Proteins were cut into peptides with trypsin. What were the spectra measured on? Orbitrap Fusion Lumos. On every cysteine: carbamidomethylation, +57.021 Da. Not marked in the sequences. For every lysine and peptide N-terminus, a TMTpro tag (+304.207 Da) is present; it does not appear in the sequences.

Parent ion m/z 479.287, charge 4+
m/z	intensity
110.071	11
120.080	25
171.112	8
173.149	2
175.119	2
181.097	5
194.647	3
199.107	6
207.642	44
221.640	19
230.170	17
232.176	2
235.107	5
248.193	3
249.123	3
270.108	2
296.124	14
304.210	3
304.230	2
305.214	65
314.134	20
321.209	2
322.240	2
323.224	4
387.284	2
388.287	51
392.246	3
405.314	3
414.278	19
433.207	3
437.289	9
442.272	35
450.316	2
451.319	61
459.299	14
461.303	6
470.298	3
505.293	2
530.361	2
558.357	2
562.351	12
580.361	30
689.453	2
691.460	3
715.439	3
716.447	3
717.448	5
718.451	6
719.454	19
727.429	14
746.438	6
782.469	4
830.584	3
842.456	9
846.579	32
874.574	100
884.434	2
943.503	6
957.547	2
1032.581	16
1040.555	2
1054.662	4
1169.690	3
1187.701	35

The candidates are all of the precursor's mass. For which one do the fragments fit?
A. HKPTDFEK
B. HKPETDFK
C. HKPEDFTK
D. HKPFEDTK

Candidate A. The b and y ions that match come to 10 for A, 6 for B, 6 for C and 6 for D.

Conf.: near certain, 99%
Assigned peaks: immonium H at 110.071, immonium F at 120.080, PT-CO internal at 171.112, PT-H2O internal at 181.097, PT internal at 199.107, b1(2+) at 221.640, PTD-H2O internal at 296.124, intact tag at 305.214, PTD internal at 314.134, a1 at 414.278, b1 at 442.272, y1 at 451.319, KP internal at 530.361, y2-H2O at 562.351, y2 at 580.361, y3 at 727.429, KPTD internal at 746.438, y4 at 842.456, a2 at 846.579, b2 at 874.574, y5 at 943.503, y6 at 1040.555, b4-H2O at 1054.662, b5-H2O at 1169.690, b5 at 1187.701